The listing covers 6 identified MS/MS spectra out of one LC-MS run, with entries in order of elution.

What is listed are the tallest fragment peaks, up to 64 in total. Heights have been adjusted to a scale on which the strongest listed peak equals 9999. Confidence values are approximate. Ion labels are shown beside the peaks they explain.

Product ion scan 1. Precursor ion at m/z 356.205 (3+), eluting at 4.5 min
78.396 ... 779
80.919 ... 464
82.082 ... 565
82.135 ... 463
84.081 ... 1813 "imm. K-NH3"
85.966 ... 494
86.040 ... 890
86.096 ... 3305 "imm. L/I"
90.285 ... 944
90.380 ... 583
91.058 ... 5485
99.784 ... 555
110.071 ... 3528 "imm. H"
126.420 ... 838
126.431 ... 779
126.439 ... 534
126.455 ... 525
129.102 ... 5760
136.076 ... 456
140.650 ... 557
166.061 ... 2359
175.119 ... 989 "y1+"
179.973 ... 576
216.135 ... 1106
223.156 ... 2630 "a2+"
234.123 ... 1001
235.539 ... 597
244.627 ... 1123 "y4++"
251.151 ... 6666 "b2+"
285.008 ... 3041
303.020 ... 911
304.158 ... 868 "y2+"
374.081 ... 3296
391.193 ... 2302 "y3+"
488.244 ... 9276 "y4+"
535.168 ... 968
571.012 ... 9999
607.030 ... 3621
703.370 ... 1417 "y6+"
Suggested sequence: LHLSKPSER
Probability: 99%
Source protein: Uncharacterized protein (SMACR_03187, A0A8S9A2G1)

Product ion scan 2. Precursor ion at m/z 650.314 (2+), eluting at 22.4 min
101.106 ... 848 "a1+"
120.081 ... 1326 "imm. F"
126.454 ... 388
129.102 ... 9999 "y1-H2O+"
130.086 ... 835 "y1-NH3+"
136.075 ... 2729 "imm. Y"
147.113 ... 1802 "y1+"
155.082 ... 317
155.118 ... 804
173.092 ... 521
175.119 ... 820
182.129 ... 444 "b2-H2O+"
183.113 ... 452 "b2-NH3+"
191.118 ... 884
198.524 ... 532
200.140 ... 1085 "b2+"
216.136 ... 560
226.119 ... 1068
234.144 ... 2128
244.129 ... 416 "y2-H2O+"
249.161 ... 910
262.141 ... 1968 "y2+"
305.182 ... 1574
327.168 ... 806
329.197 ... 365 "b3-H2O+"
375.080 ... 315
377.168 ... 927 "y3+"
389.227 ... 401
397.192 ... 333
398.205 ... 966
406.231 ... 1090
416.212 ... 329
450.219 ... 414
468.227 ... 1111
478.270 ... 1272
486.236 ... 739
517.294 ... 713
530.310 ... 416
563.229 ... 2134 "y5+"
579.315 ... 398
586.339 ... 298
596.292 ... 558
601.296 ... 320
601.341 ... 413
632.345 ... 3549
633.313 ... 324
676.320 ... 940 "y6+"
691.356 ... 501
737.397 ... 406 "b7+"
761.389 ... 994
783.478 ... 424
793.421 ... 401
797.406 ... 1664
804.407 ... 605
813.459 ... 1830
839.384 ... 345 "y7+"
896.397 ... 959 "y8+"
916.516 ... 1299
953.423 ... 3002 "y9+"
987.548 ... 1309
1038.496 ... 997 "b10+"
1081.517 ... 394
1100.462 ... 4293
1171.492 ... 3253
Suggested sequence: KAFGGYLGEDDK
Probability: 99%
Source protein: S-formylglutathione hydrolase (SMACR_02251, A0A8S8ZJR2)

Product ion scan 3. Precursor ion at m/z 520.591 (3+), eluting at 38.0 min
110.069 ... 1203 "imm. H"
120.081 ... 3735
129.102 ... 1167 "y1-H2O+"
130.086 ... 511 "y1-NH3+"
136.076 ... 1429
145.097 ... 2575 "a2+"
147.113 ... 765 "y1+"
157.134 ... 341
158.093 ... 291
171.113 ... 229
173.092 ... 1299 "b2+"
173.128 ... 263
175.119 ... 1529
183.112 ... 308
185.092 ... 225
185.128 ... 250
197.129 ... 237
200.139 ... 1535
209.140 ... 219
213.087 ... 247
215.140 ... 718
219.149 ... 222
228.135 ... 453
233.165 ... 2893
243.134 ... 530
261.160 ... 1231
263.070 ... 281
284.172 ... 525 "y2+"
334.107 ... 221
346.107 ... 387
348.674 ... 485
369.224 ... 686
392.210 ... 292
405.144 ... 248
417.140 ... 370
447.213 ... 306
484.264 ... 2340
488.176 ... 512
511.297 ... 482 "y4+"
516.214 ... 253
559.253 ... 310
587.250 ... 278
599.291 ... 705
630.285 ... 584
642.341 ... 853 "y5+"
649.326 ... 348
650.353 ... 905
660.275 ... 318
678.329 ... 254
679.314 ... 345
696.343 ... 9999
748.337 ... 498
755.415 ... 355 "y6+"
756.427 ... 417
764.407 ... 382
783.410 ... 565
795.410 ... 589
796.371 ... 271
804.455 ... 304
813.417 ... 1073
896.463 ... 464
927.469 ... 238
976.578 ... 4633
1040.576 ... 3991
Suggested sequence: TALEENM[Oxidation]LMNLHK
Probability: 90%
Source protein: MPN domain-containing protein (SMACR_01502, A0A8S8ZL55)
Probably mixed in: FLAADM[Oxidation]TVPDTAHR [z=3] - y1+ 175.119, b2+ 261.160, y4+ 484.264, y5+ 599.291, y6+ 696.343, y7+ 795.410, y8+ 896.463

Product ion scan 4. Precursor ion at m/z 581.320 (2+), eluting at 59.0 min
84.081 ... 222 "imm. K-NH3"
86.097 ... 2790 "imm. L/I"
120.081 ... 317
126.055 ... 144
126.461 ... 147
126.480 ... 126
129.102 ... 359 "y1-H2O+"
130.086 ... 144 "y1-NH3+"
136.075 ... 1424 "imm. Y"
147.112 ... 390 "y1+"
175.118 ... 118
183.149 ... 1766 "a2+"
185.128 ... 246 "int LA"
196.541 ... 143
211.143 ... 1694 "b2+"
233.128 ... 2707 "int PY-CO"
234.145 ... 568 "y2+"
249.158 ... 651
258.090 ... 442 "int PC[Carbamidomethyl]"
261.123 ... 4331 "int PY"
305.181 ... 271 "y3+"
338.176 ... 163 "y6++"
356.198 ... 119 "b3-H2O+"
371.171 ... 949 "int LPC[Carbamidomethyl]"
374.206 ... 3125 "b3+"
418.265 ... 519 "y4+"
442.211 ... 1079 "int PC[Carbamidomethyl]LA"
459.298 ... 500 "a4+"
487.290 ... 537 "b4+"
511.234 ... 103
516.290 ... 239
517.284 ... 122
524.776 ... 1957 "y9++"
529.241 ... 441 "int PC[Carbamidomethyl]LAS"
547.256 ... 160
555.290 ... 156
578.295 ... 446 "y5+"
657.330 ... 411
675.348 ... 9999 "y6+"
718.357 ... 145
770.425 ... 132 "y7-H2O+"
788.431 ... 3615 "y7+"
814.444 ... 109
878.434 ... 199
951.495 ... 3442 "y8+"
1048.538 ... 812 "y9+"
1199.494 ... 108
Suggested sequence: LPYLPC[Carbamidomethyl]LASK
Probability: 99%
Source protein: agmatinase (SMACR_04037, A0A8S8ZX87)

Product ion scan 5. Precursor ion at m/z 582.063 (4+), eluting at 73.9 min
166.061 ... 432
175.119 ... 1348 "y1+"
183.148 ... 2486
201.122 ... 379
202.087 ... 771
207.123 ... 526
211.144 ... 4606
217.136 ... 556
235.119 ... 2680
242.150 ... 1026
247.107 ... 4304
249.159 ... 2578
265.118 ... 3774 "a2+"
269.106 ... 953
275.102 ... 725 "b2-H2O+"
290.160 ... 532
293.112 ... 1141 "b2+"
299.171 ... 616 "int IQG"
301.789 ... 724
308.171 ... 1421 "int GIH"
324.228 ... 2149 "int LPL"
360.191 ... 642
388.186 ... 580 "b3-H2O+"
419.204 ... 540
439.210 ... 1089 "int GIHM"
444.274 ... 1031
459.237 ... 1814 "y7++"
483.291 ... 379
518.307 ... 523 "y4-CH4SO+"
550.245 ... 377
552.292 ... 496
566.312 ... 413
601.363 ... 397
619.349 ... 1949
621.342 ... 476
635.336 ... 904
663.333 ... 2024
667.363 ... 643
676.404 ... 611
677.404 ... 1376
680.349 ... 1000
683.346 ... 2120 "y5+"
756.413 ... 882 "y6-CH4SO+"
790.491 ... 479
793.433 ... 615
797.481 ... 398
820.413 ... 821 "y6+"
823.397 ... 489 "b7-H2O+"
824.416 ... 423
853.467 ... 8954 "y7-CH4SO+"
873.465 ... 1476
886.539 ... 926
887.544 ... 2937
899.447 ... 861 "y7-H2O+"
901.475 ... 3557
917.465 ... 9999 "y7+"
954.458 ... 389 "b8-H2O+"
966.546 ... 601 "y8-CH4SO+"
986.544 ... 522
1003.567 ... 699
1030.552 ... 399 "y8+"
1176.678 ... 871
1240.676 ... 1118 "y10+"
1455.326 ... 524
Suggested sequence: EYIQGIHMLPLLPHTM[Oxidation]FIR
Probability: 90%
Source protein: glucan endo-1,3-beta-D-glucosidase (SMACR_03868, A0A8S8ZQ42)

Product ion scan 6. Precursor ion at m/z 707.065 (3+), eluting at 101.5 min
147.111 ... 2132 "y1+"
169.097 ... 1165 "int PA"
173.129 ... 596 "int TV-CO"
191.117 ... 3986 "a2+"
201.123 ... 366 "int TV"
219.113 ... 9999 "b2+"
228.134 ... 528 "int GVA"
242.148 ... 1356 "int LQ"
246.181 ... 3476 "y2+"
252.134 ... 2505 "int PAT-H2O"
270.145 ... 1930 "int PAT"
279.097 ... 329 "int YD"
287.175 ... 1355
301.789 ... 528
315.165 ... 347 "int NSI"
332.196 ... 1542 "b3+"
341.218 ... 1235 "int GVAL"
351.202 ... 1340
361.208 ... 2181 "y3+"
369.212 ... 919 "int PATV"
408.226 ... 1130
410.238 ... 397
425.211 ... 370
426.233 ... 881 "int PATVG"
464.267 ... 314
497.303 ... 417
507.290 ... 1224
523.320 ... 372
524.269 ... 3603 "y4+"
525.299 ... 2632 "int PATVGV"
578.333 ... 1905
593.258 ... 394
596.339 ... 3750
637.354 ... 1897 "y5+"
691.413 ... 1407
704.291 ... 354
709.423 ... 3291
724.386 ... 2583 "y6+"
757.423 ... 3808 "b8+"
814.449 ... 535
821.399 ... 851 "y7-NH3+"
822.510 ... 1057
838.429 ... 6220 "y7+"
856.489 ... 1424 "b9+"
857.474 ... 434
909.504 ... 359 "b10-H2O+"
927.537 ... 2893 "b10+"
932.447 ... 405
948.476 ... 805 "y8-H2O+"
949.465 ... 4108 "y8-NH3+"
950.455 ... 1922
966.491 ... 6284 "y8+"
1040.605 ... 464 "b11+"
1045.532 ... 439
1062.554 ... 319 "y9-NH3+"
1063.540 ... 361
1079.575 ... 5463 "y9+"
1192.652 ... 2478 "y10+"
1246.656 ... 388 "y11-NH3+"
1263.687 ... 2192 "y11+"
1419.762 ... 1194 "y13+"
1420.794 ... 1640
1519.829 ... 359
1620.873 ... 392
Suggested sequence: FAIPATVGVALLQNSIYDVK
Probability: 99%
Source protein: Prohibitin (SMACR_05532, A0A8S9A1Q8)

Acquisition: The sample comes from Sordaria macrospora. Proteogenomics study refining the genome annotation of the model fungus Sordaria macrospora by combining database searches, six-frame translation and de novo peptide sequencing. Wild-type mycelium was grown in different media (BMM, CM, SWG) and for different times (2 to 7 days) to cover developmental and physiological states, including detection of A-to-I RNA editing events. The digestion used trypsin.